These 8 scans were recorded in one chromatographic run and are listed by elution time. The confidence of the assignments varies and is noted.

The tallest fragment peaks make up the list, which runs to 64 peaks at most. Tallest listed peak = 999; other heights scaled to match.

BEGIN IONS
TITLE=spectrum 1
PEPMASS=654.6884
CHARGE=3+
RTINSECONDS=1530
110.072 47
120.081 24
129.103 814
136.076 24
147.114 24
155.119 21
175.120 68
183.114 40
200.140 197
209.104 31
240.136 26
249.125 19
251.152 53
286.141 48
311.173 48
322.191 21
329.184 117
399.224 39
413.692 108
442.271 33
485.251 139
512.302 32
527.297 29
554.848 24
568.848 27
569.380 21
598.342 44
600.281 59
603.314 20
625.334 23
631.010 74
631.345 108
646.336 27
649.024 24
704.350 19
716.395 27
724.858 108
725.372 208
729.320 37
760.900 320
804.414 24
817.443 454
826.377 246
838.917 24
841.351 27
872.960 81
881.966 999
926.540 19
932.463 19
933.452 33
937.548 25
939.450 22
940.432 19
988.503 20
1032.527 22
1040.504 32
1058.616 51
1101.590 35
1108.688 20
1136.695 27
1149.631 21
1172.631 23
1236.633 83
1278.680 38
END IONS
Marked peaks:
175.12 → y1 +R
485.25 → y3 +FY
600.28 → y4 +D
729.32 → y5 +E
826.38 → y6 +P
413.69 → y6 2+
939.45 → y7 +L
1040.50 → y8 +T
1236.63 → y10 +PV
725.37 → y12 2+ +GR
760.90 → y13 2+ +A
817.44 → y14 2+ +L
881.97 → y15 2+ +E
631.01 → y16 3+ +K
200.14 → b2 +AK
329.18 → b3 +E
442.27 → b4 +L
512.30 → b10 2+
1136.70 → b11 +L
568.85 → b11 2+
872.96 → y15-H2O 2+
183.11 → b2-NH3
311.17 → b3-H2O
1108.69 → a11
120.08 → immonium F
136.08 → immonium Y
631.35 → y16 3+ isotope
Peptide call: AKELAGRPVTLPEDFYR
Probability: 0.99
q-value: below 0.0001 | Protein match: Arginine--tRNA ligase (argS, Q72CN5) | Precursor neutral mass: 1961.043 Da | Stretches of unproven order: G6-R7, P8-V9, F15-Y16

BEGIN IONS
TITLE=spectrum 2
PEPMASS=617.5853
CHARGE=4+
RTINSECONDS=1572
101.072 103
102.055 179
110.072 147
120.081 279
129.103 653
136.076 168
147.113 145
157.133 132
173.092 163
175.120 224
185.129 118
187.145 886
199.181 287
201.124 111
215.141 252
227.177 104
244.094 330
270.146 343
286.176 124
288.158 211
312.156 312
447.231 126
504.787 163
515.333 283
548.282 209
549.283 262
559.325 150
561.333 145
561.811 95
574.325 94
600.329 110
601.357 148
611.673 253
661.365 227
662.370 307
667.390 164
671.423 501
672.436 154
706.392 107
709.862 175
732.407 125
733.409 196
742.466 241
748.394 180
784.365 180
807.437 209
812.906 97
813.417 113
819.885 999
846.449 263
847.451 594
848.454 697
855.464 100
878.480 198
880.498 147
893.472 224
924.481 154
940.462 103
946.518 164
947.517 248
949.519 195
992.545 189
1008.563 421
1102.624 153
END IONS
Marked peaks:
175.12 → y1 +R
515.33 → y4 +NII
671.42 → y6 +GV
742.47 → y7 +A
748.39 → b14 2+
812.91 → b15 2+ +E
102.06 → immonium E
Peptide call: VAKVLDDIKPADDDETAGVNIIR
Probability: 0.90
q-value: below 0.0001 | Protein match: Chaperonin GroEL (groEL, Q72AL6) | Precursor neutral mass: 2466.312 Da | Stretches of unproven order: V1-D14, G18-V19, N20-I22
Probably co-isolated: SSLVNALTGTNR, charge 2, m/z 616.84; its peaks: b3 288.16, y4 447.23, y5 548.28, y6 661.37, y7 732.41, y8 846.45

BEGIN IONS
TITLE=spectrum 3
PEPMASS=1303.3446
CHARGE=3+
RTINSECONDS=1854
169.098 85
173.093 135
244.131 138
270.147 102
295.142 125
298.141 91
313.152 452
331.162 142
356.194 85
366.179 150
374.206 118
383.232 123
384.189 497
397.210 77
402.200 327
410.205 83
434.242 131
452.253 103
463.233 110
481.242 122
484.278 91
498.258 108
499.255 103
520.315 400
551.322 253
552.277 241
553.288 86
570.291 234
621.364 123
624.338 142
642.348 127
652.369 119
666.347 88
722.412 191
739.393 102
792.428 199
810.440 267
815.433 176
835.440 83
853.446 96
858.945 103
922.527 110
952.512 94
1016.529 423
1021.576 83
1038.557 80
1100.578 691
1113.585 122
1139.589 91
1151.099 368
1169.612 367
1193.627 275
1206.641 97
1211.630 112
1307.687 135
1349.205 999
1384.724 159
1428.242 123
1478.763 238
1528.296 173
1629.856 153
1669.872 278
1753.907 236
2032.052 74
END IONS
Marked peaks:
520.32 → y4
621.36 → y5 +T
722.41 → y6 +T
922.53 → y8 +TV
1629.86 → y15
815.43 → y15 2+
858.95 → y16 2+ +S
2032.05 → y19 +PAF
1016.53 → y19 2+
1100.58 → y21 2+ +PA
1151.10 → y22 2+ +T
1349.21 → y26 2+
1384.72 → y27 2+ +A
1428.24 → y28 2+ +S
1478.76 → y29 2+ +T
1528.30 → y30 2+ +V
1669.87 → y33 2+ +PSV
1753.91 → y35 2+ +PA
173.09 → b2 +TA
244.13 → b3 +A
331.16 → b4 +S
402.20 → b5 +A
499.26 → b6 +P
570.29 → b7 +A
853.45 → b10 +PSV
952.51 → b11 +V
1211.63 → b14 +TSA
313.15 → b4-H2O
384.19 → b5-H2O
481.24 → b6-H2O
552.28 → b7-H2O
835.44 → b10-H2O
1193.63 → b14-H2O
374.21 → a5
169.10 → internal-AP
270.15 → internal-TPA
298.14 → internal-APE
366.18 → internal-HEV
383.23 → internal-PSVV
397.21 → internal-PEAV
452.25 → internal-PAPSV
484.28 → internal-PSVVT
498.26 → internal-PEAVT
551.32 → internal-PAPSVV
Peptide call: TAASAPAPSVVTSAPEAVTPAPAFSPSTGHEVTVTTPLYK
Probability: 0.99
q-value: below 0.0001 | Protein match: Membrane protein insertase YidC (yidC, Q72D53) | Precursor neutral mass: 3907.012 Da | Stretches of unproven order: T1-A2, P8-V10, P15-V18, P20-A21, P22-F24, P26-V32, T33-V34, P37-K40

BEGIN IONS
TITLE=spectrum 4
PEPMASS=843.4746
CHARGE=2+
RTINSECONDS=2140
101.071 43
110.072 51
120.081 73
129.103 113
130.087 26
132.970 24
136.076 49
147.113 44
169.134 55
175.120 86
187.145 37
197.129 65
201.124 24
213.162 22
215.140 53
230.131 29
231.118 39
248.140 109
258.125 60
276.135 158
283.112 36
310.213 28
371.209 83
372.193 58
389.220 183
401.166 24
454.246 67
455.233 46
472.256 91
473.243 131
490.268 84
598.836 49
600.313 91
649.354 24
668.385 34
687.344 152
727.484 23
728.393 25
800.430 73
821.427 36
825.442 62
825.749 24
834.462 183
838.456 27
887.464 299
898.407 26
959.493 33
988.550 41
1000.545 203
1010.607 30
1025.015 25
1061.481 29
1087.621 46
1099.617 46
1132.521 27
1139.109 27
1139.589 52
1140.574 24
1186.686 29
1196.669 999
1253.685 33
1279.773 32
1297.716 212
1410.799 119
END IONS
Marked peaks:
175.12 → y1 +R
600.31 → y5
687.34 → y6 +S
800.43 → y7 +L
887.46 → y8 +S
1000.55 → y9 +I
1099.62 → y10 +V
1196.67 → y11 +P
598.84 → y11 2+
1297.72 → y12 +T
1410.80 → y13 +L
276.14 → b2 +QF
389.22 → b3 +L
490.27 → b4 +T
258.13 → b2-H2O
371.21 → b3-H2O
372.19 → b3-NH3
472.26 → b4-H2O
473.24 → b4-NH3
668.39 → b6-H2O
101.07 → a1
248.14 → a2
834.46 → prec-H2O 2+
169.13 → internal-PV-CO
187.15 → internal-LT-CO
197.13 → internal-PV
201.12 → internal-IS
213.16 → internal-VI
215.14 → internal-LT
310.21 → internal-PVI
120.08 → immonium F
Peptide call: QFLTPVISLSPEQAR
Probability: 0.99
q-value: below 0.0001 | Protein match: Rhodanese-like domain protein (DVU_1973, Q72AL9) | Precursor neutral mass: 1684.935 Da | Stretches of unproven order: Q1-F2, P11-A14

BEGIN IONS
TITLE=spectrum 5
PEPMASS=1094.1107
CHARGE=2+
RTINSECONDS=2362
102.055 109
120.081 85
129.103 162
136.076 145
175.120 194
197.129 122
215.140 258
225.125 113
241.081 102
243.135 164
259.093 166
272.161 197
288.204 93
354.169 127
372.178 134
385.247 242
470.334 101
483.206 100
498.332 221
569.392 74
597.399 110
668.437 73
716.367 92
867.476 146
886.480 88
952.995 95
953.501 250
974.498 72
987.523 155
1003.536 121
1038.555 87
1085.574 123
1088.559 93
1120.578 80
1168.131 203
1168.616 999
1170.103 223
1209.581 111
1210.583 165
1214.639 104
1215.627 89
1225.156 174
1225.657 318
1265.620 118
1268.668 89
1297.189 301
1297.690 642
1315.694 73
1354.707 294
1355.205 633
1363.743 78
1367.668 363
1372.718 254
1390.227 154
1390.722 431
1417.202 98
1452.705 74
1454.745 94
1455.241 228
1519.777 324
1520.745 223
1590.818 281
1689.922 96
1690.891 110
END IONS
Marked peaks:
1214.64 → y11
1315.69 → y12 +T
1372.72 → y13 +G
1519.78 → y14 +F
1590.82 → y15 +A
272.16 → b3 +TGI
385.25 → b4 +L
498.33 → b5 +L
597.40 → b6 +V
668.44 → b7 +A
129.10 → y1-H2O
1297.69 → y12-H2O
1354.71 → y13-H2O
470.33 → a5
102.06 → immonium E
120.08 → immonium F
Peptide call: TGILLVAFGTSVEEARPALDK
Probability: 0.90
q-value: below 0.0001 | Protein match: Sirohydrochlorin cobaltochelatase CbiKP (cbiKp, Q72EC8) | Precursor neutral mass: 2186.207 Da | Stretches of unproven order: T1-I3, S11-K21
Probably co-isolated: ELEEADGSLPYAVGDRVDLYVTAVNGQEIR, charge 3, m/z 1093.55; its peaks: y1 175.12, b2 243.14, y2 288.20, b3 372.18, y6 716.37, y8 886.48, y9 987.52

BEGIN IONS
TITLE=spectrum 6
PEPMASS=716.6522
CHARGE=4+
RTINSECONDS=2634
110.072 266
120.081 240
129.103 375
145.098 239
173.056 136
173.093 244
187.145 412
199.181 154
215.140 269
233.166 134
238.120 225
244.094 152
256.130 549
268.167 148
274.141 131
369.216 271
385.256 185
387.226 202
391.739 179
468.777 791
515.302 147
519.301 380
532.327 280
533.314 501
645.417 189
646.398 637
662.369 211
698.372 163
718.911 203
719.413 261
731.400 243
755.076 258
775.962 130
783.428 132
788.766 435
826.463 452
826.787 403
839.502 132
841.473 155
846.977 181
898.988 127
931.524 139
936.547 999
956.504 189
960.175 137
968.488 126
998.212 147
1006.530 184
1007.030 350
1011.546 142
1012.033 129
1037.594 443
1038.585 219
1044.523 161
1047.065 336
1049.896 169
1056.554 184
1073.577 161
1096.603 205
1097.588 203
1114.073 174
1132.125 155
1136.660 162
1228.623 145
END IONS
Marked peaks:
385.26 → y3 +PLR
532.33 → y4 +F
645.42 → y5 +I
391.74 → y6 2+ +H
839.50 → y7 +G
936.55 → y8 +P
468.78 → y8 2+
1037.59 → y9 +T
519.30 → y9 2+
1136.66 → y10 +V
846.98 → y15 2+
1011.55 → y18 2+ +DDV
1047.07 → y19 2+ +A
698.37 → y19 3+
1096.60 → y20 2+ +V
731.40 → y20 3+
1132.13 → y21 2+ +A
755.08 → y21 3+
788.77 → y22 3+ +T
826.46 → y23 3+ +L
931.52 → y26 3+ +TTI
173.09 → b2 +AT
274.14 → b3 +T
387.23 → b4 +I
515.30 → y4-NH3
256.13 → b3-H2O
369.22 → b4-H2O
145.10 → a2
187.15 → internal-TI-CO
215.14 → internal-TI
110.07 → immonium H
120.08 → immonium F
Peptide call: ATTILTAVADDVKAEDIVTPGHIFPLR
Probability: 0.99
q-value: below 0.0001 | Protein match: Riboflavin biosynthesis protein RibBA (ribAB, Q72CT4) | Precursor neutral mass: 2862.580 Da | Stretches of unproven order: D10-V12, K13-I17, P25-R27

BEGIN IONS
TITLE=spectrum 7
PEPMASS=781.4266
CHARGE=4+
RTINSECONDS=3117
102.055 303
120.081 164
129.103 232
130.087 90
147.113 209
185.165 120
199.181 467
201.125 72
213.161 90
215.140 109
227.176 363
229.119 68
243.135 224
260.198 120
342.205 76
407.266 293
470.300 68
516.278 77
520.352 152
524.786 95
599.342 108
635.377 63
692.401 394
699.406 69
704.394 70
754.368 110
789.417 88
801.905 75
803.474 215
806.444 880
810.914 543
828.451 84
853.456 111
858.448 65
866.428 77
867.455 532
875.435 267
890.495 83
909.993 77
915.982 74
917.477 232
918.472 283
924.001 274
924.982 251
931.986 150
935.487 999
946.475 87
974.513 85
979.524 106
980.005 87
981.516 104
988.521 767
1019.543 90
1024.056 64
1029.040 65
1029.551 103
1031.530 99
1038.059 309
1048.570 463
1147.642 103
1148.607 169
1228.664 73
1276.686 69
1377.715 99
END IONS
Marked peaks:
147.11 → y1 +K
260.20 → y2 +L
407.27 → y3 +F
520.35 → y4 +I
635.38 → y5 +D
692.40 → y6 +G
806.44 → y7 +N
935.49 → y8 +E
1048.57 → y9 +L
524.79 → y9 2+
1147.64 → y10 +V
1276.69 → y11 +E
227.18 → b2 +II
704.39 → b6
803.47 → b7 +V
890.50 → b8 +S
1019.54 → b9 +E
810.91 → b14 2+
867.46 → b15 2+ +I
924.00 → b16 2+ +I
988.52 → b17 2+ +E
1038.06 → b18 2+ +V
129.10 → y1-H2O
130.09 → y1-NH3
789.42 → y7-NH3
917.48 → y8-H2O
516.28 → y9-NH3 2+
801.91 → b14-H2O 2+
858.45 → b15-H2O 2+
979.52 → b17-H2O 2+
980.01 → b17-NH3 2+
1029.04 → b18-H2O 2+
1029.55 → b18-NH3 2+
199.18 → a2
185.17 → internal-VL-CO
201.13 → internal-DI-CO
213.16 → internal-VL
215.14 → internal-IE-CO
229.12 → internal-DI
243.14 → internal-IE
342.21 → internal-DII
470.30 → internal-KDII
102.06 → immonium E
120.08 → immonium F
Peptide call: IIFSKDVSEETQKDIIEVLENGDIFLK
Probability: 0.99
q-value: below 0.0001 | Protein match: Type-2 serine--tRNA ligase (serS, O30520) | Precursor neutral mass: 3121.677 Da | Stretches of unproven order: F3-D6, E10-D14

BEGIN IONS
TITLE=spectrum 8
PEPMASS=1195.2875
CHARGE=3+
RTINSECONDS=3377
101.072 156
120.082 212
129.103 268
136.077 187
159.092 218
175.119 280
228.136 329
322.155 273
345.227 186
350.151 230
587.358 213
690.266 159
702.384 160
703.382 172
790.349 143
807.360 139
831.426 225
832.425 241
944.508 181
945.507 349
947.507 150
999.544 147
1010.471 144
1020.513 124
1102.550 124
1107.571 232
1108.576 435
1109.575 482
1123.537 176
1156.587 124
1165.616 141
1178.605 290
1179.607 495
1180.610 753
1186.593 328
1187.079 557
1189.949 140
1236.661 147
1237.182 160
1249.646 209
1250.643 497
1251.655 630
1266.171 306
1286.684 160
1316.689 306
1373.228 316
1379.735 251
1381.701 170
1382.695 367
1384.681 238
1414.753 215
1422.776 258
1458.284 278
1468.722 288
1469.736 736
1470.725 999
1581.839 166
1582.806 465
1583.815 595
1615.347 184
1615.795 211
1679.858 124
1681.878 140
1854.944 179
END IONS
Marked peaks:
175.12 → y1 +R
1010.47 → y9
1123.54 → y10 +L
1236.66 → y22 2+
1414.75 → y26 2+
228.14 → b2 +VQ
1581.84 → b15
831.43 → b16-NH3 2+
945.51 → b18-NH3 2+
1108.58 → b21-NH3 2+
1165.62 → b22-H2O 2+
101.07 → immonium Q
136.08 → immonium Y
Peptide call: VQQGDDLAADVLSLRPDLVINDILNTDADYVGR
Probability: 0.60
Other candidates: other [0.40]
Precursor neutral mass: 3582.841 Da

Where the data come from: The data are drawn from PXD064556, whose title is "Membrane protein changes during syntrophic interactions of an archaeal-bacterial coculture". Species in the dataset: Nitratidesulfovibrio vulgaris str. Hildenborough and Methanococcus maripaludis S2. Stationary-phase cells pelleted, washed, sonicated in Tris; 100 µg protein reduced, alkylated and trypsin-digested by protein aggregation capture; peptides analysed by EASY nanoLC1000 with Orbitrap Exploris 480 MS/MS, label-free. Recorded for this sample: material: whole cells; medium: CCMA medium, anaerobic, 37 °C; time: stationary phase. The peptides result from digestion with trypsin. Fragment spectra were generated by HCD and measured on Orbitrap Exploris 480.